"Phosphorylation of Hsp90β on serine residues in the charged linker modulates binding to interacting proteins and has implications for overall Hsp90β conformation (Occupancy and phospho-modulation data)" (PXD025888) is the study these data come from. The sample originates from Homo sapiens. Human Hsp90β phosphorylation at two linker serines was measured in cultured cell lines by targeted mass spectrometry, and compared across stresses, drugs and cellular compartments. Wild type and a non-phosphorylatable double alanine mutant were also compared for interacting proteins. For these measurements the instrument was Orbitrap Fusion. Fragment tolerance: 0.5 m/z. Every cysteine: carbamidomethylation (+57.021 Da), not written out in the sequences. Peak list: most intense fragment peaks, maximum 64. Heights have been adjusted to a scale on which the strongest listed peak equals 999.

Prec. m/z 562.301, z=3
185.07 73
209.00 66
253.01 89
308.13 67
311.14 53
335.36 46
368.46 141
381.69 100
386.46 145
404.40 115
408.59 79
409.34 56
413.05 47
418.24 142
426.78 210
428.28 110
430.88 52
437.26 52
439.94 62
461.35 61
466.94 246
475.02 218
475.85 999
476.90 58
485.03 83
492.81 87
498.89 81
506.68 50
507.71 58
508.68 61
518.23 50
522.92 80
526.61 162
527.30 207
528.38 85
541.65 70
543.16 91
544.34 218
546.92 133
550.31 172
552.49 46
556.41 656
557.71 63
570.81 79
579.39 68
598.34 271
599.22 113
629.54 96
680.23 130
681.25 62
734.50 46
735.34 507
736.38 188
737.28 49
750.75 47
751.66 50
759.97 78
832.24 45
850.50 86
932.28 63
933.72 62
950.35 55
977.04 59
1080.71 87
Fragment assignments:
y1: 185.07
y4: 428.28
y5: 527.30
y6: 598.34
y7: 735.34
y7++: 368.46
y8: 850.50
y13++: 759.97
b6++: 418.24
b7: 950.35
b7++: 475.85
b10++: 629.54
y3-H2O: 311.14
b5-H2O: 680.23
b7-H2O++: 466.94
a3: 404.40
b8++ or b4-NH3: 544.34
precursor-H2O+++: 556.41
y5 iso1: 528.38
y6 iso1: 599.22
b5-H2O iso1: 681.25
y7 iso1: 736.38
Hits:
1) R[+10.0083]R[+10.0083]VEHHDHAVVSGR[+10.0083]	0.99
Mods: a heavy SILAC label on R1, a heavy SILAC label on R2 and a heavy SILAC label on R14
Elemental formula: C50[13C]18H111N17[15N]12O20
Monoisotopic mass: 1683.8808 Da
From protein: Apoptosis-inducing factor 1, mitochondrial (AIFM1, O95831)
Location: 450-463
Organism: Homo sapiens
Precursor neutral mass: 1683.881 Da